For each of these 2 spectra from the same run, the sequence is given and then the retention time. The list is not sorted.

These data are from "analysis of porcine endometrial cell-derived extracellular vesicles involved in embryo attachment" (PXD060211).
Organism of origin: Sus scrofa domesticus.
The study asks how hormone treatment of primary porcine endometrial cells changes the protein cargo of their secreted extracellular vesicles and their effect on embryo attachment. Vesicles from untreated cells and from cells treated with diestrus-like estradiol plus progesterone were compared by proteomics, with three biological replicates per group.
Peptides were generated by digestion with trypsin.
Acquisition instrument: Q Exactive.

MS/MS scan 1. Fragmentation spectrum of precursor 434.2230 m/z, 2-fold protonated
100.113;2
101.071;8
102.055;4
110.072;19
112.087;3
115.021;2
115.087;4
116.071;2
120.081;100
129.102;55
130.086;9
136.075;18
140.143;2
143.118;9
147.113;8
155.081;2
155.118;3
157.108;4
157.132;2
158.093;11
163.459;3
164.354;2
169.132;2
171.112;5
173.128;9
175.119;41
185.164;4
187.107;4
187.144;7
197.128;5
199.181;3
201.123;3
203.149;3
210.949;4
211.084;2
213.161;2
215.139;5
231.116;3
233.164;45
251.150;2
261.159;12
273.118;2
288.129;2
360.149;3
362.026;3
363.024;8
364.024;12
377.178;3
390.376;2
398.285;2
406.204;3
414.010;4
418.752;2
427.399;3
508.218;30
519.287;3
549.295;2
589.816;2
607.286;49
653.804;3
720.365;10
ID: FLVMSDR
Est. probability: 0.95
Labelled peaks:
100.113;2 ?
101.071;8 ?
102.055;4 ?
110.072;19 ?
112.087;3 immonium R-NH3
115.021;2 ?
115.087;4 ?
116.071;2 ?
120.081;100 immonium F
129.102;55 ?
130.086;9 ?
136.075;18 ?
140.143;2 ?
143.118;9 ?
147.113;8 ?
155.081;2 ?
155.118;3 ?
157.108;4 y1-H2O+
157.132;2 ?
158.093;11 y1-NH3+
163.459;3 ?
164.354;2 ?
169.132;2 ?
171.112;5 ?
173.128;9 ?
175.119;41 y1+
185.164;4 int(LV-CO)
187.107;4 ?
187.144;7 ?
197.128;5 ?
199.181;3 ?
201.123;3 ?
203.149;3 ?
210.949;4 ?
211.084;2 ?
213.161;2 int(LV)
215.139;5 ?
231.116;3 int(VM)
233.164;45 a2+
251.150;2 ?
261.159;12 b2+
273.118;2 y2-NH3+
288.129;2 ?
360.149;3 y3-NH3+
362.026;3 ?
363.024;8 ?
364.024;12 ?
377.178;3 y3+
390.376;2 ?
398.285;2 ?
406.204;3 ?
414.010;4 ?
418.752;2 ?
427.399;3 ?
508.218;30 y4+
519.287;3 ?
549.295;2 ?
589.816;2 ?
607.286;49 y5+
653.804;3 ?
720.365;10 y6+
Recorded at 45.6 min

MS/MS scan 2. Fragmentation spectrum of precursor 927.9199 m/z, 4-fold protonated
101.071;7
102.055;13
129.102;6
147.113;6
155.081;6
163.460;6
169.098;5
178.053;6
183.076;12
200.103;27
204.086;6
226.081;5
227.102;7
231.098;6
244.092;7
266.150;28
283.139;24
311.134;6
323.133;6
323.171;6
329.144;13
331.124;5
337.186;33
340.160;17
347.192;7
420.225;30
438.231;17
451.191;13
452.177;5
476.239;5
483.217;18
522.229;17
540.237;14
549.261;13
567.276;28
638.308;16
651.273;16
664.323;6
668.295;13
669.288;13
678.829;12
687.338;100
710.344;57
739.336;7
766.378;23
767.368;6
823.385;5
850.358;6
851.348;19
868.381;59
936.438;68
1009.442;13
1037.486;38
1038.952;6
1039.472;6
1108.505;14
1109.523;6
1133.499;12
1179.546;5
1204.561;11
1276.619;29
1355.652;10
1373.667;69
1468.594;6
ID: AQEGPGQAEPPAATEAQGADSENEPPAATPEPHEAEK
Est. probability: 0.99
Labelled peaks:
101.071;7 immonium Q
102.055;13 immonium E
129.102;6 y1-H2O+
147.113;6 y1+
155.081;6 int(GP)
163.460;6 ?
169.098;5 int(PA)
178.053;6 ?
183.076;12 b2-NH3+
200.103;27 b2+
204.086;6 ?
226.081;5 int(EN-H2O)
227.102;7 int(EP)
231.098;6 int(TE)
244.092;7 int(EN)
266.150;28 int(PPA)
283.139;24 int(PGQ)
311.134;6 b3-H2O+
323.133;6 ?
323.171;6 ?
329.144;13 b3+
331.124;5 int(SEN)
337.186;33 int(PPAA)
340.160;17 int(GPGQ)
347.192;7 y3+
420.225;30 ?
438.231;17 int(PPAAT)
451.191;13 ?
452.177;5 ?
476.239;5 y4+
483.217;18 b5+
522.229;17 b6-H2O+
540.237;14 b6+
549.261;13 ?
567.276;28 int(PPAATE)
638.308;16 ?
651.273;16 b7-NH3+
664.323;6 ?
668.295;13 b7+
669.288;13 ?
678.829;12 y13-NH3++
687.338;100 y13++
710.344;57 y6+
739.336;7 b8+
766.378;23 ?
767.368;6 ?
823.385;5 ?
850.358;6 b9-H2O+
851.348;19 b9-NH3+
868.381;59 b9+
936.438;68 y8+
1009.442;13 ?
1037.486;38 y9+
1038.952;6 ?
1039.472;6 ?
1108.505;14 y33+++
1109.523;6 ?
1133.499;12 ?
1179.546;5 y11+
1204.561;11 b13+
1276.619;29 y12+
1355.652;10 y13-H2O+
1373.667;69 y13+
1468.594;6 ?
Recorded at 40.5 min